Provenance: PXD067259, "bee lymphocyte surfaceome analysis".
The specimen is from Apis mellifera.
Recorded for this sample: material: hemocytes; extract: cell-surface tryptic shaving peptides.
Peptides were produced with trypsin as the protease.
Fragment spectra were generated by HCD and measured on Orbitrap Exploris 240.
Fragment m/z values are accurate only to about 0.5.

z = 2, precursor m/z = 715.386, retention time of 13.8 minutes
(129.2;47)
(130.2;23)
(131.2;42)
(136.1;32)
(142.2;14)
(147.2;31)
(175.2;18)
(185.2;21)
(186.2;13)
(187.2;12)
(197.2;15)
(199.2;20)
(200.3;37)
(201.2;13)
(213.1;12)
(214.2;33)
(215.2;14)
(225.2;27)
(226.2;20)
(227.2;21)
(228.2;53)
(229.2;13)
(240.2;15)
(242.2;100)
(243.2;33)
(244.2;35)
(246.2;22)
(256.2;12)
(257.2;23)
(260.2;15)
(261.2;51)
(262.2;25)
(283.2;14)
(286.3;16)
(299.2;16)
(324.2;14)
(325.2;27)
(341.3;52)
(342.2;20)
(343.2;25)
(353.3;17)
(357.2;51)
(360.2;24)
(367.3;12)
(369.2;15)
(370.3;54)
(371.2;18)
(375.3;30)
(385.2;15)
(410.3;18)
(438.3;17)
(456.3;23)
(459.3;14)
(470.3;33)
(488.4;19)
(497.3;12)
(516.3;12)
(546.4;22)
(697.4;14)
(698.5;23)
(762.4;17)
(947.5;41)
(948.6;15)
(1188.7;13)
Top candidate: LQQIGQSESVVNK (confident, 99%)
Molecular formula: C60H104N18O22
Intensity explained: 37%
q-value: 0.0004
Precursor neutral mass: 1428.757 Da
Fragment ions:
| m/z | ion |
|---|---|
| 242.2 | b2 |
| 370.3 | b3 |
| 261.2 | y2 |
| 129.2 | y1-H2O |
| 947.5 | y9 |
| 244.2 | y2-NH3 |
| 214.2 | a2 |
| 147.2 | y1 |
| 225.2 | b2-NH3 |
| 343.2 | y3-NH3 |
| 360.2 | y3 |
| 546.4 | y5 |
| 371.2 | b3 M+1 |
| 353.3 | b3-NH3 |
| 762.4 | y7 |
| 948.6 | y9 M+1 |
| 459.3 | y4 |
| 1188.7 | y11 |